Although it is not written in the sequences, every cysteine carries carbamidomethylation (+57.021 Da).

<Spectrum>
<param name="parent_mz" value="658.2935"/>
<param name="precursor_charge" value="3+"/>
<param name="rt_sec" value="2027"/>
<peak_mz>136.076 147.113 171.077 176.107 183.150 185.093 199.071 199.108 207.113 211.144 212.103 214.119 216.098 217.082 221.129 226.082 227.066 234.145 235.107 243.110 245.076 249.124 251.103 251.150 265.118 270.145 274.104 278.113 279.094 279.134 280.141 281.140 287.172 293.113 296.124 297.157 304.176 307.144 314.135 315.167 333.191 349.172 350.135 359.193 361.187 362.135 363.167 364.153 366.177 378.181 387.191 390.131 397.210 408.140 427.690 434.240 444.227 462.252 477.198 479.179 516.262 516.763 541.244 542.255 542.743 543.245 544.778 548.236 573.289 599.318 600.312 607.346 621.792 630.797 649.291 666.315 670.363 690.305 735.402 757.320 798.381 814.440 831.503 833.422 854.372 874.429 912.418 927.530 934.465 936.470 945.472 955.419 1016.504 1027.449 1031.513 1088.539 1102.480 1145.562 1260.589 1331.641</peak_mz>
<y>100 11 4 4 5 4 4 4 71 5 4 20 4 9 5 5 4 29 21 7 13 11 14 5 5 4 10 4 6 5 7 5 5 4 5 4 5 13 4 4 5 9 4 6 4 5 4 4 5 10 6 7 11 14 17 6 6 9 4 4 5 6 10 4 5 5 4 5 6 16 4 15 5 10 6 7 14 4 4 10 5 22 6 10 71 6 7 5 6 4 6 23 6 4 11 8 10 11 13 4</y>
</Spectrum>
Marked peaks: {"imm(Y)": 136.076, "y1": 147.113, "a2": 207.113, "internal GGP": 212.103, "y2": 234.145, "b2": 235.107, "y3": 349.172, "internal DYA": 350.135, "b3": 364.153, "internal HLD": 366.177, "internal YED-18": 390.131, "internal YED": 408.140, "y4": 462.252, "b4": 479.179, "y9^2": 516.262, "y9^2 isotope": 516.763, "y10^2": 544.778, "y11^2": 573.289, "y5": 599.318, "y12-18^2": 621.792, "y12^2": 630.797, "y13^2": 666.315, "y6": 670.363, "y7": 833.422, "y8": 934.465, "y9": 1031.513, "y10": 1088.539, "y11": 1145.562, "y12": 1260.589, "y13": 1331.641}
Interpretation: AYEDYAN[+0.9840]GGPTYAHLDSK
Confidence in the match: 0.99
Chemical formula: C87H121N21O32 | Calculated monoisotopic mass: 1971.8487 Da | Precursor mass error: +5.1 ppm | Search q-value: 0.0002

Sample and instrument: Protease: trypsin. Method used for fragmentation: HCD.